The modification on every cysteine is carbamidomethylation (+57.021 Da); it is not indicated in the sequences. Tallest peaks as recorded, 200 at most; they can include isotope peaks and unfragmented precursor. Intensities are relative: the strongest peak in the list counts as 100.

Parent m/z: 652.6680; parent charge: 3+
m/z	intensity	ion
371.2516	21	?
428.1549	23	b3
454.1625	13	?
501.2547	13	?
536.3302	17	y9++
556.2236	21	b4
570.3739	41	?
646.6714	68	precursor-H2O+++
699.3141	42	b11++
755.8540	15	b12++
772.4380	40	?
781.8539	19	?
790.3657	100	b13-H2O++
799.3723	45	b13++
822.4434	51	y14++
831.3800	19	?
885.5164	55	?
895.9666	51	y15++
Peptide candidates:
#1 [Formyl]-HFDQVDDQDRLLSVLK (confidence 85%)
#2 none of these (confidence 15%)
Modifications: formylation on the N-terminus
Chemical formula: C85H134N24O29
Theoretical neutral mass: 1954.9749 Da
Precursor error: +3.7 ppm
Intensity explained: 66%
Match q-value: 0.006
Stretches of unproven order: V5-D7, Q8-L11, V14-K16

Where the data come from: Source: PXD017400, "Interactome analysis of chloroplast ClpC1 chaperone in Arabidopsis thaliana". The sample derives from Arabidopsis thaliana. Sample details: material: rosette leaf, StrepTactin affinity eluate. The peptides result from digestion with trypsin. What were the spectra measured on? Q Exactive.